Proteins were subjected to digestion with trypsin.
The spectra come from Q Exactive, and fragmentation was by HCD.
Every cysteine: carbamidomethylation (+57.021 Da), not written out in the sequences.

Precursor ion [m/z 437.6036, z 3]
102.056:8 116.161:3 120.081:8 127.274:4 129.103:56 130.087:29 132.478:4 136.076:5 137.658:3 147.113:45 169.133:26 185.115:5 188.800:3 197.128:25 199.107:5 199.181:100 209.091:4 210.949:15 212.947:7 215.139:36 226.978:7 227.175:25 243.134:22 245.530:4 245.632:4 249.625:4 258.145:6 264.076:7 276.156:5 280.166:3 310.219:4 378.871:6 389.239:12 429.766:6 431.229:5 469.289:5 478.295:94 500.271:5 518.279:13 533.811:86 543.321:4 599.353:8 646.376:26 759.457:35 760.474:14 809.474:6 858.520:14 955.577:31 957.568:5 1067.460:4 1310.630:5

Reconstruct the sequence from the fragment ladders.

The precursor at m/z 437.6036, charge 3+, has a neutral mass of 1309.789 Da.

From a start of water plus a proton (19.018), the y ions read from the C-terminal end:
y1 147.113: +128.095 = K
y2 276.156: +129.043 = E
y3 389.239: +113.083 = L/I
y4 518.279: +129.040 = E
y5 646.376: +128.097 = K
y6 759.457: +113.081 = L/I
y7 858.520: +99.063 = V
y8 955.577: +97.057 = P
From: last y ion; to: whole peptide (MH+); difference: 355.22 = an open gap

So far the sequence reads <gap 355.22>PVLKELEK, with masses in place of the unread parts. L = Leu or Ile.

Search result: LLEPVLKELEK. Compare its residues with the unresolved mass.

355.22: LLE, 355.211 by calculation
The whole peptide comes to 1309.786 Da, against 1309.789 measured.

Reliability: firm, 99%
Fragment ions:
* 199.181 = a2
* 478.295 = y8++
* 533.811 = y9-H2O++
* 129.103 = y1-H2O
* 147.113 = y1
* 215.139 = int(LE-CO)
* 759.457 = y6
* 955.577 = y8
* 130.087 = y1-NH3
* 169.133 = int(PV-CO)
* 646.376 = y5
* 227.175 = b2
* 197.128 = int(PV)
* 243.134 = int(LE)
* 858.520 = y7
* 518.279 = y4
* 389.239 = y3
* 599.353 = y10++
* 102.056 = Imm-E
* 429.766 = y7++
* 258.145 = y2-H2O
* 276.156 = y2
* 500.271 = y4-H2O
* 469.289 = y8-H2O++